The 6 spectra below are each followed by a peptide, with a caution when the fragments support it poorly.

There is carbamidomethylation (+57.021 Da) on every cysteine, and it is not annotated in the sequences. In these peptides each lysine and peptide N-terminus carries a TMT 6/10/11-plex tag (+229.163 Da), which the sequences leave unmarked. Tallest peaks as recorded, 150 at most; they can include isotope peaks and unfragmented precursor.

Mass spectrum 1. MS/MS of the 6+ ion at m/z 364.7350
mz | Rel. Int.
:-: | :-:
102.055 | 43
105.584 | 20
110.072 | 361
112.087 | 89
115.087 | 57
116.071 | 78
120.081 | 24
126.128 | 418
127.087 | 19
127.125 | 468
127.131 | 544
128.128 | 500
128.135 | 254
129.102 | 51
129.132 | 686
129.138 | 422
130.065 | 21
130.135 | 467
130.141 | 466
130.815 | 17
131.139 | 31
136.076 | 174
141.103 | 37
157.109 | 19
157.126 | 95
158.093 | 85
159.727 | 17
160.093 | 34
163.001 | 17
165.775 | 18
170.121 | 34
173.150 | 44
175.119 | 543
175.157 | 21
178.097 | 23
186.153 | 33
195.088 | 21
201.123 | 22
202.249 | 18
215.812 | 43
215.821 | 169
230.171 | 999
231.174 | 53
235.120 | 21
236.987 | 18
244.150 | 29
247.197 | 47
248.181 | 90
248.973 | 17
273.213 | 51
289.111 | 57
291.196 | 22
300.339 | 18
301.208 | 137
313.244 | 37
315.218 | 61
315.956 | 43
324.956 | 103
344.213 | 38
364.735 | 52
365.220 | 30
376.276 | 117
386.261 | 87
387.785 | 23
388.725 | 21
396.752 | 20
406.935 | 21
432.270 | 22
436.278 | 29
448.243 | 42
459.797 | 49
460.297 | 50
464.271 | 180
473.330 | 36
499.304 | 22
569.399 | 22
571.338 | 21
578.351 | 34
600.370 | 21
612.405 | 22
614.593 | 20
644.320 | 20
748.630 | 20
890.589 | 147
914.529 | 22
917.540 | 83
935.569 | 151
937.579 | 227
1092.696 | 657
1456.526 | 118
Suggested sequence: unassigned

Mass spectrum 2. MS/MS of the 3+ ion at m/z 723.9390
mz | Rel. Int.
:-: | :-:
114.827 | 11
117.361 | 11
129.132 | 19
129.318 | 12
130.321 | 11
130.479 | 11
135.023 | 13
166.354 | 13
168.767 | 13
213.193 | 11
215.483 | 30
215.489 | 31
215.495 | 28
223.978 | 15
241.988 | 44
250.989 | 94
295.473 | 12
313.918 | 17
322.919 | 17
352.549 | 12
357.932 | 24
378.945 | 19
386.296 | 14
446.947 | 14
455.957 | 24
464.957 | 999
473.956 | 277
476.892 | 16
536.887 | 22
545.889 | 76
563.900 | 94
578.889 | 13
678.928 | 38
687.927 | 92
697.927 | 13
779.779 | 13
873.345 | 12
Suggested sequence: unassigned

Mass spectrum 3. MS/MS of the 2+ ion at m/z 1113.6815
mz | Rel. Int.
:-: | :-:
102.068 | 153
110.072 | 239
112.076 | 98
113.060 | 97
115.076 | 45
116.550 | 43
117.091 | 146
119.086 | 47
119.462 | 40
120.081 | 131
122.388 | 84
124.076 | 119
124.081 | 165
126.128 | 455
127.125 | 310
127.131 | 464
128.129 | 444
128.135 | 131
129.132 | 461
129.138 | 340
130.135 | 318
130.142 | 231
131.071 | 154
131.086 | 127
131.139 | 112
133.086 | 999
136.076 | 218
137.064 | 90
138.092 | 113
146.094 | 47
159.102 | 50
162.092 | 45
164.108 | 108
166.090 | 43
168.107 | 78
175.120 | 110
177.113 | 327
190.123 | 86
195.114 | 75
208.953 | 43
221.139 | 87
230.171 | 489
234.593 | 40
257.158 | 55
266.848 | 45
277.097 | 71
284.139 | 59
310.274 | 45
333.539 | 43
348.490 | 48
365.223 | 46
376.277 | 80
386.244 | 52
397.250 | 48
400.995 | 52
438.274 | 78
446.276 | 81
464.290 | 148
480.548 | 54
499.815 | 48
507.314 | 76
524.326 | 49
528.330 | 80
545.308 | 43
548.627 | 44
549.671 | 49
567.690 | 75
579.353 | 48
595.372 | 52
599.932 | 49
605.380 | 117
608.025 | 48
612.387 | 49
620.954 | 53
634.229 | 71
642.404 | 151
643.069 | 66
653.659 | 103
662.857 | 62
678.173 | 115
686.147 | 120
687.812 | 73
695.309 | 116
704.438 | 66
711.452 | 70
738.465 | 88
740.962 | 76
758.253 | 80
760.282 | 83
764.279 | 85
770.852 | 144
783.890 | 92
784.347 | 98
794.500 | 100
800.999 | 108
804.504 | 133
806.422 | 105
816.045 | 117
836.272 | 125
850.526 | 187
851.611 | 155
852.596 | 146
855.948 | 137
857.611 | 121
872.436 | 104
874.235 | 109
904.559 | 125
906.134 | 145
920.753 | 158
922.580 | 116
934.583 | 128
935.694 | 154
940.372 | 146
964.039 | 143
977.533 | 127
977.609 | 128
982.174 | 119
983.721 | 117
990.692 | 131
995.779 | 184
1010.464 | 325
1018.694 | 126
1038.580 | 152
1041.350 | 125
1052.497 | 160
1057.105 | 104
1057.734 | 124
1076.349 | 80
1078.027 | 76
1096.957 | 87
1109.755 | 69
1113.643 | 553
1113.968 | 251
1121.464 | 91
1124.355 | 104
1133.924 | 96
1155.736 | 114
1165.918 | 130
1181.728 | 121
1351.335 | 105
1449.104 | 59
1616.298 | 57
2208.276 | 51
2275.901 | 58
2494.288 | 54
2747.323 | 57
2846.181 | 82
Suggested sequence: unknown

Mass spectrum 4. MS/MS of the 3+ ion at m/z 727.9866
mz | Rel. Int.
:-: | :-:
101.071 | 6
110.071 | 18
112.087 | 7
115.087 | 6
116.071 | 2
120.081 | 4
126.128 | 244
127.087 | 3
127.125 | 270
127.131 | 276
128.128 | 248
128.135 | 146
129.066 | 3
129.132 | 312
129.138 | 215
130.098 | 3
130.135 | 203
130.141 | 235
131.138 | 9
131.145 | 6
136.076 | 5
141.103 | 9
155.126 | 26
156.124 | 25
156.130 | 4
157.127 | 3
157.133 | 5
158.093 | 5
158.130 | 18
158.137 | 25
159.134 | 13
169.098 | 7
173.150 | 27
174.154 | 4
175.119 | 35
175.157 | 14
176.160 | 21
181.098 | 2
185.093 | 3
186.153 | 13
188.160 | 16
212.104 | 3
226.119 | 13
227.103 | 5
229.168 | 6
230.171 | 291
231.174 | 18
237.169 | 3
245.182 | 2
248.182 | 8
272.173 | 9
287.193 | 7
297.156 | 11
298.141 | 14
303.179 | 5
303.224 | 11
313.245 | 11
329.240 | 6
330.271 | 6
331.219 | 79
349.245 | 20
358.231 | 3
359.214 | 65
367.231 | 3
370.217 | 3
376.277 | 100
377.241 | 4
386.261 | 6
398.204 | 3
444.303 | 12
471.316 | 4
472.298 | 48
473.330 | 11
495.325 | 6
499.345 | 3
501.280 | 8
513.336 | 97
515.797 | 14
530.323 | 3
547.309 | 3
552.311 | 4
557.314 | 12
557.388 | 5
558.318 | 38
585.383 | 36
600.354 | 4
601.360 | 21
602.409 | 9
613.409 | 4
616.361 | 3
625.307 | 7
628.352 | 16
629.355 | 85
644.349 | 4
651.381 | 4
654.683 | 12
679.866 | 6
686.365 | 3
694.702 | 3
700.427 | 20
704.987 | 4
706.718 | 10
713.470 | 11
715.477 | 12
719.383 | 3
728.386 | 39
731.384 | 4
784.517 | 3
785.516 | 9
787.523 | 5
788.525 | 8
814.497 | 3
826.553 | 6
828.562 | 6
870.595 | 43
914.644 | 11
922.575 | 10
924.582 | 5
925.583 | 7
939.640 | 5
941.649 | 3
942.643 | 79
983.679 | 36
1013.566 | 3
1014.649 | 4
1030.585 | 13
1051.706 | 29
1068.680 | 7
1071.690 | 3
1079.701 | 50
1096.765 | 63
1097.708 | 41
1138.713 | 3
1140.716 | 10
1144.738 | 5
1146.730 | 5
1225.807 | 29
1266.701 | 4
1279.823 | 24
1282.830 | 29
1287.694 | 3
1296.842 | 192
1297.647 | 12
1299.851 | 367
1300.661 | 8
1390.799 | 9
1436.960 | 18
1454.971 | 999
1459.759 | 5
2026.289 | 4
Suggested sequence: unassigned

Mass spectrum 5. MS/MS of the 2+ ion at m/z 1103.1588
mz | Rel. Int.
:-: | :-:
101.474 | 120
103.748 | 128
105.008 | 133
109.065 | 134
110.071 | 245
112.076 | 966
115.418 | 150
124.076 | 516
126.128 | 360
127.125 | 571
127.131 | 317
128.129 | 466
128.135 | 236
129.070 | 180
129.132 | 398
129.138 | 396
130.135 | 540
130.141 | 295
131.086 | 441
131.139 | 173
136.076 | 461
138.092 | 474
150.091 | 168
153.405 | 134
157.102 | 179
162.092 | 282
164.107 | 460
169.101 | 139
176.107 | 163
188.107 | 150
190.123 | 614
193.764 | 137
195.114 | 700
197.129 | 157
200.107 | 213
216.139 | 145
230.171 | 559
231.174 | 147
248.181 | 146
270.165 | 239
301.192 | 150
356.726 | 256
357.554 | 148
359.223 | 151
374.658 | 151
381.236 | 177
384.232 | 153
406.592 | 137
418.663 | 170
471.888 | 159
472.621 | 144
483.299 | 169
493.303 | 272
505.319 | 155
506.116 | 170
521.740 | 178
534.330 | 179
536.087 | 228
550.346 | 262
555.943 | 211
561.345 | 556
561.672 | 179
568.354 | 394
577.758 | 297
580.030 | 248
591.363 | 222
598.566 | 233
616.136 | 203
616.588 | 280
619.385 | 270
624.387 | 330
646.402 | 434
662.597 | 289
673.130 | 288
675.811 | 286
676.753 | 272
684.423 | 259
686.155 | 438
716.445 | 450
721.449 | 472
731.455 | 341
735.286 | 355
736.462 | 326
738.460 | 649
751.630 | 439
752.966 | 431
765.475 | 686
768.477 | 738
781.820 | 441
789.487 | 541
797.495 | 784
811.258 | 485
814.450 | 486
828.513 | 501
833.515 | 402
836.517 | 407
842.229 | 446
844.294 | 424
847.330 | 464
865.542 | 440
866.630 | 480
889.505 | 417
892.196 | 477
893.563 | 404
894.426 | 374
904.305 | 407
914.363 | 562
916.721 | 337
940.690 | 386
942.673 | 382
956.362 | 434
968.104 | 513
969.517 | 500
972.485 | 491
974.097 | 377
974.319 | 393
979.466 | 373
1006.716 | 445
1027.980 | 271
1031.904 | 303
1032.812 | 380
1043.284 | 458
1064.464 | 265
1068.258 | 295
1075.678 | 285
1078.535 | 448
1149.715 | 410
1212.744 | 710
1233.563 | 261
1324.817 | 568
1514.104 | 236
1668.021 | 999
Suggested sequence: none found

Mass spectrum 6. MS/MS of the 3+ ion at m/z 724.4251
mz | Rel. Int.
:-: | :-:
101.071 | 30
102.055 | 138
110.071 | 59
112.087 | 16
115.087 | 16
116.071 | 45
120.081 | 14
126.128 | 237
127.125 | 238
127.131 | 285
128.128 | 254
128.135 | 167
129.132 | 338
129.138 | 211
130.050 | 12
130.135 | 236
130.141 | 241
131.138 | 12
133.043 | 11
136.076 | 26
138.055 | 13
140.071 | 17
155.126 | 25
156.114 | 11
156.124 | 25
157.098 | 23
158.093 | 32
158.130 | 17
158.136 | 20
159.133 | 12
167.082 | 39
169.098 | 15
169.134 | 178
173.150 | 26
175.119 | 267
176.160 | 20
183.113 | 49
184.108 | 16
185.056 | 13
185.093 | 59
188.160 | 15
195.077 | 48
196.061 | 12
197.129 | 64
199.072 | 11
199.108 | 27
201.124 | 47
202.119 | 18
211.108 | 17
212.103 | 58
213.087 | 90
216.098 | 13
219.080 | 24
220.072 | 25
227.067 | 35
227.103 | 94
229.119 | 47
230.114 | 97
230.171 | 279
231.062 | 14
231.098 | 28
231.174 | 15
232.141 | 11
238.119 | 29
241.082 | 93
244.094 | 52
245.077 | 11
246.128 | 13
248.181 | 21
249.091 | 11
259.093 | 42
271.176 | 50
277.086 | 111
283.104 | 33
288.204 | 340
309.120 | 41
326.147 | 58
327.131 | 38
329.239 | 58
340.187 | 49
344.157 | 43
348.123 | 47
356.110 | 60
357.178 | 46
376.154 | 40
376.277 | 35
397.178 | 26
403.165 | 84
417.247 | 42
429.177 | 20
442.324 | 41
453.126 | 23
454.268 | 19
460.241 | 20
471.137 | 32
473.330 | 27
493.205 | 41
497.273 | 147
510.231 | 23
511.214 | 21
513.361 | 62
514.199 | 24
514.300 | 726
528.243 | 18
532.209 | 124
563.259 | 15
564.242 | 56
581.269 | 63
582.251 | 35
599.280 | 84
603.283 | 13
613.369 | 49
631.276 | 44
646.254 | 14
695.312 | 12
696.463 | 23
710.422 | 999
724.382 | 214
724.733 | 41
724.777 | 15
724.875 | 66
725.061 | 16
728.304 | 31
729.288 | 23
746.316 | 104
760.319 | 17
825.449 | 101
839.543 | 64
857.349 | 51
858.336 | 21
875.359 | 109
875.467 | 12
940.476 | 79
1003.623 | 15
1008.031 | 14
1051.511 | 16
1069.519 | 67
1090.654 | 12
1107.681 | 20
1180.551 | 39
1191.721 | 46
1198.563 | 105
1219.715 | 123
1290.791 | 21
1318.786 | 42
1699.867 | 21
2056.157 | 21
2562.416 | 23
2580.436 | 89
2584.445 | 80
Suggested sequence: unidentified

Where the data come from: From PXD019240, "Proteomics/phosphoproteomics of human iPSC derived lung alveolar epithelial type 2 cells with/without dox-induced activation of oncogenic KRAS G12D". Organism of origin: Homo sapiens. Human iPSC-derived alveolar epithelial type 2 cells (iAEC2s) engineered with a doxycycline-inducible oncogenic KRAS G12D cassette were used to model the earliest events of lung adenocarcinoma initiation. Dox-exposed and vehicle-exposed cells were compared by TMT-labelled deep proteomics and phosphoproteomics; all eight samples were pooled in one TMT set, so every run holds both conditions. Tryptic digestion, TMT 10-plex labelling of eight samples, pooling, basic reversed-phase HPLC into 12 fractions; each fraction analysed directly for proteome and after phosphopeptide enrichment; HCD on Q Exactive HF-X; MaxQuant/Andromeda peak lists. enzyme=trypsin. Acquisition was done on Q Exactive HF-X. Peaks come from MaxQuant's processed lists, in which most multiply charged fragments are given as 1+.